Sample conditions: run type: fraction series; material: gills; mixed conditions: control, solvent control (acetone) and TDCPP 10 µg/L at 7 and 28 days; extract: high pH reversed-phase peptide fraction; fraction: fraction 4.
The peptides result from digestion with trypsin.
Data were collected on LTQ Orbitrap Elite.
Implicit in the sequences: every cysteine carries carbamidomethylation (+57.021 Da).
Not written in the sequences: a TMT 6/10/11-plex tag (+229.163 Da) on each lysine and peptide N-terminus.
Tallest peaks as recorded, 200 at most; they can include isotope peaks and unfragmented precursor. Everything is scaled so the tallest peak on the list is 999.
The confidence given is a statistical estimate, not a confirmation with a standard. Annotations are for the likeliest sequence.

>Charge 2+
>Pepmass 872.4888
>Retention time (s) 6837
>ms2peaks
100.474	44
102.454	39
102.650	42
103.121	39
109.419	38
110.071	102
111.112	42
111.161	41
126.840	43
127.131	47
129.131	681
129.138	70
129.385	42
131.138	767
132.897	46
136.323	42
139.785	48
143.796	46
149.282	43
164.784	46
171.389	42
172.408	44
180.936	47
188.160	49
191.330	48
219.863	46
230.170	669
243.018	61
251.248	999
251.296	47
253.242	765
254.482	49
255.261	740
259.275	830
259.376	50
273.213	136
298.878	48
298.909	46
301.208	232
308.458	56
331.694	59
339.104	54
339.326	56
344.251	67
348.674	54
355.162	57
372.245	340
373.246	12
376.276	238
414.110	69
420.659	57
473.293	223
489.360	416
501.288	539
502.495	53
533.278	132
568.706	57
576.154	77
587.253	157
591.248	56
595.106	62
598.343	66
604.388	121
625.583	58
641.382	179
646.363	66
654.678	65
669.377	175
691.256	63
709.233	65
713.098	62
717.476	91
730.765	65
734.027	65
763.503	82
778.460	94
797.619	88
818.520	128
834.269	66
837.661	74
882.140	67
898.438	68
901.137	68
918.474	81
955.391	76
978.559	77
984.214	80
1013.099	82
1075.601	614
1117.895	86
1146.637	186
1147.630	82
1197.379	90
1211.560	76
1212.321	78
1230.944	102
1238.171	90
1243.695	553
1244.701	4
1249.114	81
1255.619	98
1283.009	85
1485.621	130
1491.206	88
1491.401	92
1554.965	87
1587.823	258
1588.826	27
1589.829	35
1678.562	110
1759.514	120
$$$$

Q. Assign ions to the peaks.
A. reporter ion at 127.131, reporter ion at 129.131, reporter ion at 129.138, reporter ion at 131.138, intact tag at 230.170, a1 at 273.213, b1 at 301.208, a2 at 344.251, b2 at 372.245, b2 isotope at 373.246, y1 at 376.276, a3 at 473.293, y2 at 489.360, b3 at 501.288, int(PCTID) at 587.253, b4 at 598.343, y3 at 604.388, a5 at 641.382, b5 at 669.377, y4 at 717.476, y5 at 818.520, y6 at 978.559, y7 at 1075.601, y8 at 1146.637, y9 at 1243.695, y9 isotope at 1244.701, b10 at 1255.619

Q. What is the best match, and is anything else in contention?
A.
#1 AAEPAPCTIDLK	0.99